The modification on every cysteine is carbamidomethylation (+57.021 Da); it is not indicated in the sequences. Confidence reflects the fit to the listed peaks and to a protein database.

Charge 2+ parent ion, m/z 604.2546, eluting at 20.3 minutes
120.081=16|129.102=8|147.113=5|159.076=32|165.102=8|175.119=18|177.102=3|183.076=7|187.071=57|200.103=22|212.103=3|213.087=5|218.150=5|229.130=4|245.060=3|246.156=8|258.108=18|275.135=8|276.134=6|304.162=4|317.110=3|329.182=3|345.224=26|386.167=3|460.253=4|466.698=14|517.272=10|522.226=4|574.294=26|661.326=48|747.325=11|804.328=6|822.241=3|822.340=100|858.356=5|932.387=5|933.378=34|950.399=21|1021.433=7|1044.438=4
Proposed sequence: DAAQ(+0.98)CSGGDVAR [confident]
Modifications: deamidation on Q4 | Molecular formula: C45H74N16O21S | Calculated mass: 1206.4935 Da | Precursor mass error: +0.9 ppm | Bonds covered: 9 of 11 | Protein match: Platelet glycoprotein V (GP5, P40197) | Residues: 31-42 | Species: Homo sapiens | Measured neutral mass: 1206.495 Da
Labelled peaks: 187.071 = b2; 661.326 = y7; 933.378 = y9-NH3; 159.076 = a2; 574.294 = y6; 345.224 = y3; 950.399 = y9; 175.119 = y1; 258.108 = b3; 466.698 = y9-H2O(2+); 517.272 = y5; 246.156 = y2; 1021.433 = y10; 804.328 = y8-NH3; 932.387 = y9-H2O; 460.253 = y4; 229.130 = y2-NH3; 317.110 = int SGGD

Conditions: Source organism: Homo sapiens. The sample: clinical group: histologically normal; time: adult; material: platelets; extract: SDS-PAGE gel protein fractionation; method: gel fractionation, LTQ Orbitrap Elite; fraction: 07. Peptides were generated by digestion with trypsin. These are HCD spectra.